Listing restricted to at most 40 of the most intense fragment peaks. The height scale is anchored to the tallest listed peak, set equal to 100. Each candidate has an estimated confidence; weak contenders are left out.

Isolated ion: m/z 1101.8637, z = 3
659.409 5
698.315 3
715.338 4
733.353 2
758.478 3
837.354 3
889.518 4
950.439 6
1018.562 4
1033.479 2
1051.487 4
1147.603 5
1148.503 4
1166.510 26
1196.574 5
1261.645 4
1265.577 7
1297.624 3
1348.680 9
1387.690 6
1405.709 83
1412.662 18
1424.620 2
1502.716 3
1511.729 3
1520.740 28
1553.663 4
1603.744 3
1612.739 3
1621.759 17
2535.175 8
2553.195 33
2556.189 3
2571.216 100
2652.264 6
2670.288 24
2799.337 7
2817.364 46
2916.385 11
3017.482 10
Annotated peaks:
659.409: y6
758.478: y7
889.518: y8
1018.562: y9
1147.603: y10
1261.645: y11
1348.680: y12
1405.709: y13
1520.740: y14
1621.759: y15
2571.216: y23
2670.288: y24
2817.364: y25
2916.385: y26
3017.482: y27
733.353: b7
1387.690: y13-H2O
1502.716: y14-H2O
1603.744: y15-H2O
2553.195: y23-H2O
2652.264: y24-H2O
2799.337: y25-H2O
715.338: b7-H2O
ID: NGDTVFVPTGEWHEITN[+0.9840]GSNEEMVAVQITK - very high, 98%
Modified residues: deamidation on N17; Formula: C143H219N37O51S; Calculated monoisotopic mass: 3302.5401 Da; Mass error: +8.8 ppm; Intensity explained: 80%; Protein: Cupin type-2 domain-containing protein (CD630_18800, Q187J3); Neutral mass: 3302.569 Da; Residues whose order the peaks leave open: N1-D3, P8-I15, A25-K30

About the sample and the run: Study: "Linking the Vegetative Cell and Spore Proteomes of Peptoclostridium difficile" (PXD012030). Species sampled: Clostridioides difficile 630. Bead-beating lysis, reduction/alkylation, Lys-C/trypsin digestion, C18 desalting, ZIC-HILIC fractionation into 10 fractions; nanoLC C18 (120 min gradient) on Apex Ultra 7 T FT-ICR, data-dependent MS/MS; 15N metabolic labelling of vegetative cells. Recorded for this sample: strain: 630; method: 15N metabolic labelling; ZIC-HILIC fractionation; nanoLC FT-ICR MS/MS. The proteins had been digested by trypsin.